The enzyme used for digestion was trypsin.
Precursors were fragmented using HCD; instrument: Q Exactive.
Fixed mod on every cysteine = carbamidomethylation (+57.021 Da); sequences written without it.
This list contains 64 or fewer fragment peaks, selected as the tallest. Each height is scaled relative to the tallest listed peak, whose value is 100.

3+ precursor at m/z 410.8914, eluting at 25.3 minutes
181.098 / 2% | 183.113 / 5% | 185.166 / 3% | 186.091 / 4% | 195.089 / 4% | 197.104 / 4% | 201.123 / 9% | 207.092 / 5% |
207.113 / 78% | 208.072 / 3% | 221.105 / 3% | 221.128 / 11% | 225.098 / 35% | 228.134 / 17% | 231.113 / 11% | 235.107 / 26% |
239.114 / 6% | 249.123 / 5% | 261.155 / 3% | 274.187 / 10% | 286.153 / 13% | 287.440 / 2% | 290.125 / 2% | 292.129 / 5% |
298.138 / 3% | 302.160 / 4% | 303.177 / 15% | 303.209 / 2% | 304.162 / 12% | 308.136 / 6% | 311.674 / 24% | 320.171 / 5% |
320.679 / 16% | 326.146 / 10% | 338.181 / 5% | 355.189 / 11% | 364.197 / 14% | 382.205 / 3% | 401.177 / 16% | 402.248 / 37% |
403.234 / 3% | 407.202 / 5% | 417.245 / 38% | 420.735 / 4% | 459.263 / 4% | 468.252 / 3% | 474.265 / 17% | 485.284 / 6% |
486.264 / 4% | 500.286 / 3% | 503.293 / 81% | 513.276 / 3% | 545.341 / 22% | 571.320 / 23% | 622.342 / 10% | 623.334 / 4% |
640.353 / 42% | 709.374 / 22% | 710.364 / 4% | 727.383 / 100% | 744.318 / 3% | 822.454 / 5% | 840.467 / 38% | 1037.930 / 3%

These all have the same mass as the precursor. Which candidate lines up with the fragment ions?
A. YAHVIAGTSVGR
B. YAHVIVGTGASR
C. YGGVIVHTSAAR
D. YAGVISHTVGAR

The peptide is YAGVISHTVGAR (D).

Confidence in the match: 0.99
Peak assignments: 303.177 y3, 402.248 y4, 503.293 y5, 640.353 y6, 320.679 y6(2+), 727.383 y7, 364.197 y7(2+), 840.467 y8, 420.735 y8(2+), 235.107 b2, 292.129 b3, 286.153 y3-NH3, 485.284 y5-H2O, 622.342 y6-H2O, 311.674 y6-H2O(2+), 709.374 y7-H2O, 355.189 y7-H2O(2+), 822.454 y8-H2O, 710.364 b7-H2O, 207.113 a2, 183.113 IS-H2O internal, 197.104 SH-CO internal, 201.123 IS internal, 221.105 HT-H2O internal, 225.098 SH internal, 228.134 AGV internal, 239.114 HT internal, 308.136 SHT-H2O internal, 320.171 ISH-H2O internal, 326.146 SHT internal, 338.181 ISH internal